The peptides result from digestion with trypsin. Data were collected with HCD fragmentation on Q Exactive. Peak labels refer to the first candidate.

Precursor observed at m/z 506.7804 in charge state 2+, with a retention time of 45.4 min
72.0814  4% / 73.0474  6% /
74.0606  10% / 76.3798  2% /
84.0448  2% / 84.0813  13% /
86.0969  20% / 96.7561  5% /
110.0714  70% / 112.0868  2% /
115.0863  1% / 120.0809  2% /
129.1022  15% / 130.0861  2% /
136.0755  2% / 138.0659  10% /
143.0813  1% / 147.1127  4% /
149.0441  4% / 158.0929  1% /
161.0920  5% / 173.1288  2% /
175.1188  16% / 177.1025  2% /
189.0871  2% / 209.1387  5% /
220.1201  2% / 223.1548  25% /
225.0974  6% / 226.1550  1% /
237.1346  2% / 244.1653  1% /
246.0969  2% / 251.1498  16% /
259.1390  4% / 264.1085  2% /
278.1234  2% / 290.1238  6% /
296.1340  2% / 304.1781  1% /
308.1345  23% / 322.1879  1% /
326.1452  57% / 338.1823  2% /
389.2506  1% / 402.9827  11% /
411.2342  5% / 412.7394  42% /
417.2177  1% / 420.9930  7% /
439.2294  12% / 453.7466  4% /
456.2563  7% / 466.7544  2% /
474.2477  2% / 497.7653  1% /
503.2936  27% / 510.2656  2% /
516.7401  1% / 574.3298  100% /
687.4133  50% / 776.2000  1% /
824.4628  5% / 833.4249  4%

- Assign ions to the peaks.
  y1	175.1188
y3	389.2506
y5	503.2936
y6	574.3298
y7	687.4133
y8++	412.7394
y9++	456.2563
b2	189.0871
b3	326.1452
b4	439.2294
b5	510.2656
y1-NH3	158.0929
y2-NH3	259.1390
b3-H2O	308.1345
a1	74.0606
a2	161.0920
a4	411.2342
int HI-CO	223.1548
int SH	225.0974
int HI	251.1498
int HIA	322.1879
int SHI	338.1823
imm(L/I)	86.0969
imm(H)	110.0714
imm(R-NH3)	112.0868

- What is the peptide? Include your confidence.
  1) TSHIAGGITR, confident, 99%

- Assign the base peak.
  Assignment for m/z 574.3298: y6, i.e. the last 6 residues (AGGITR), charge 1+.

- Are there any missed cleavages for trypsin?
  Missed cleavages: none.